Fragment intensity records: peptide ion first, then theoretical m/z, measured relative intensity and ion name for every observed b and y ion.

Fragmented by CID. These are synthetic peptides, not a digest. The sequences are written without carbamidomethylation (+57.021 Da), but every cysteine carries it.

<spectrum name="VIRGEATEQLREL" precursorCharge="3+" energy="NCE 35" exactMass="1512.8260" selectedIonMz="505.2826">
<mzs>185.134 213.160 261.145 278.166 313.685 329.698 364.208 369.261 394.219 417.246 426.282 428.730 444.743 480.261 492.759 530.330 549.301 555.325 626.362 627.352 651.344 658.388 691.873 707.886 727.410 787.431 856.452 984.511</mzs>
<intensities>3 3 6 1 1 17 13 3 14 59 3 66 9 4 40 66 30 7 19 39 7 74 100 4 21 13 11 4</intensities>
<label>"b3^2+" "b2" "y2" "b5^2+" "b6^2+" "y5^2+" "b7^2+" "b3" "y6^2+" "y3" "b4" "b8^2+" "y7^2+" "y8^2+" "b9^2+" "y4" "b10^2+" "b5" "b6" "b11^2+" "y11^2+" "y5" "b12^2+" "y12^2+" "b7" "y6" "b8" "b9"</label>
</spectrum>

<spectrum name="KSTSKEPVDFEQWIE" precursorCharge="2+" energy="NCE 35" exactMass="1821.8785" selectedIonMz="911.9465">
<mzs>404.214 429.240 447.224 532.309 560.288 575.282 624.809 661.352 688.838 704.325 710.343 753.859 758.404 781.878 804.383 838.420 847.899 851.393 857.473 972.500 1119.568 1162.542 1248.611 1291.584 1376.669 1419.679 1506.711 1562.749 1607.759 1694.791</mzs>
<intensities>2 1 2 8 1 3 2 21 5 10 1 1 4 48 2 100 5 7 21 30 9 21 13 4 12 2 2 2 1 2</intensities>
<label>"b4" "b8^2+" "y3" "b5" "b10^2+" "y4" "b11^2+" "b6" "b12^2+" "y5" "y11^2+" "y12^2+" "b7" "b13^2+" "y13^2+" "b14^2+" "y14^2+" "y6" "b8" "b9" "b10" "y9" "b11" "y10" "b12" "y11" "y12" "b13" "y13" "y14"</label>
</spectrum>

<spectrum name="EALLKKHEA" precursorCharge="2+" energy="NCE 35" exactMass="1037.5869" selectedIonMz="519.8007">
<mzs>201.087 219.098 242.629 314.171 356.156 363.219 410.756 419.761 427.255 455.279 475.277 484.251 555.350 612.346 683.445 725.430 820.504 838.515 909.552</mzs>
<intensities>37 3 3 22 46 9 10 40 10 22 100 64 1 36 25 20 8 8 3</intensities>
<label>"b2" "y2" "y4^2+" "b3" "y3" "y6^2+" "b7^2+" "y7^2+" "b4" "y8^2+" "b8^2+" "y4" "b5" "y5" "b6" "y6" "b7" "y7" "y8"</label>
</spectrum>

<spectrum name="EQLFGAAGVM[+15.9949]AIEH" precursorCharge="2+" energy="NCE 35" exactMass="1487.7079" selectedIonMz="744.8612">
<mzs>258.108 285.119 371.193 386.687 398.203 422.205 469.241 486.234 518.261 559.769 575.282 616.276 646.320 680.340 715.344 717.357 772.366 774.378 843.403 873.446 914.440 971.461 1020.482 1091.519 1118.530 1204.603 1231.614 1333.646</mzs>
<intensities>5 6 8 2 7 2 13 3 9 11 5 53 16 100 23 95 72 6 70 7 22 74 7 3 34 4 12 9</intensities>
<label>"b2" "y2" "b3" "y7^2+" "y3" "y8^2+" "y4" "y10^2+" "b4" "y11^2+" "b5" "y5" "b6" "y13^2+" "y6" "b7" "y7" "b8" "y8" "b9" "y9" "y10" "b10" "b11" "y11" "b12" "y12" "b13"</label>
</spectrum>

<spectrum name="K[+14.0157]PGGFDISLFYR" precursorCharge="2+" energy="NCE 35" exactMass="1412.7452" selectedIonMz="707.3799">
<mzs>240.171 297.192 338.182 354.214 365.200 399.729 408.716 457.243 465.258 485.251 501.282 530.777 538.792 559.287 587.798 598.335 616.309 620.324 636.325 685.367 729.393 798.451 816.425 913.478 929.509 1060.546 1076.578 1117.568 1174.589 1239.641 1271.642</mzs>
<intensities>8 1 9 2 1 5 3 3 6 9 11 2 2 6 4 22 59 6 30 77 5 100 5 12 20 5 21 15 46 13 66</intensities>
<label>"b2" "b3" "y2" "b4" "b7^2+" "y6^2+" "b8^2+" "y7^2+" "b9^2+" "y3" "b5" "y8^2+" "b10^2+" "y9^2+" "y10^2+" "y4" "b6" "b11^2+" "y11^2+" "y5" "b7" "y6" "b8" "y7" "b9" "y8" "b10" "y9" "y10" "b11" "y11"</label>
</spectrum>